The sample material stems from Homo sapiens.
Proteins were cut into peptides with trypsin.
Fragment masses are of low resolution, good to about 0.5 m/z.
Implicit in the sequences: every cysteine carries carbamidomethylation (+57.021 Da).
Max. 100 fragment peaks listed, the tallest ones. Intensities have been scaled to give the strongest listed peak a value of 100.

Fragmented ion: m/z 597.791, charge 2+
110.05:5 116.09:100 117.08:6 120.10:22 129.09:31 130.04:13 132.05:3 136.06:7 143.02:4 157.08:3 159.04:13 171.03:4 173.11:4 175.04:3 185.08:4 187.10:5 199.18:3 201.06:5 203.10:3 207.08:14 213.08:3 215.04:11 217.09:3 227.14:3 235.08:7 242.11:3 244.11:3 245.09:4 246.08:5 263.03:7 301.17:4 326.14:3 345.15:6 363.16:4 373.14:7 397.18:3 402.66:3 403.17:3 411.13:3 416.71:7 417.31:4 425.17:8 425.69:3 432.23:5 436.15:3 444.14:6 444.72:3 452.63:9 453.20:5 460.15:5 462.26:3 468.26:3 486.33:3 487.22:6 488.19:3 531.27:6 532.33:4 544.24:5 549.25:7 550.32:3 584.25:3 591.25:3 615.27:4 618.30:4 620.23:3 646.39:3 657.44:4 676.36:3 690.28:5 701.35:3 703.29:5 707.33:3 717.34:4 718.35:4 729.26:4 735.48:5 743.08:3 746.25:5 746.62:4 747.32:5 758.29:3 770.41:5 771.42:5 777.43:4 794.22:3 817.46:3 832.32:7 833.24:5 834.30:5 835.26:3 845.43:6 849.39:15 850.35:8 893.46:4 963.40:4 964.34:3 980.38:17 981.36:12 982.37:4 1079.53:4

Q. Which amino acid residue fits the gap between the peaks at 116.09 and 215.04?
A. The spacing of 98.95 matches valine (V), whose residue mass is 99.07.

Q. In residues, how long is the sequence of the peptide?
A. Number of residues: 9.

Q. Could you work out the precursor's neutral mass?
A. (m/z − 1.00728) × 2 = 1193.567 Da.

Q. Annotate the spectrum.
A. 116.09 = y1+; 120.10 = Imm-F; 159.04 = Imm-W; 207.08 = a2+; 215.04 = y2+; 217.09 = b2-H2O+; 235.08 = b2+; 345.15 = b3-H2O+; 363.16 = b3+; 425.17 = b6++; 460.15 = y4+; 531.27 = b4-H2O+; 549.25 = b4+; 550.32 = b4+ isotope; 717.34 = b5-H2O+; 718.35 = b5-NH3+; 849.39 = b6+; 850.35 = b6+ isotope; 963.40 = b7-NH3+; 964.34 = b7-NH3+ isotope; 980.38 = b7+; 981.36 = b7+ isotope; 1079.53 = b8+

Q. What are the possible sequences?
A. SFKWWNMVP (near certain, 99%)

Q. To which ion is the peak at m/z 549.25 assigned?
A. For m/z 549.25, the assignment is b4+: the first 4 residues (SFKW), charge 1+.

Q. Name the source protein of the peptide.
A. Protein-arginine deiminase type-3 (PADI3, Q9ULW8), residues 656 to 664 (not unique: other genes encoding it, 1).

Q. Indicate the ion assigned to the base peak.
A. m/z 116.09 = y1+; the last residue (P), charge 1+.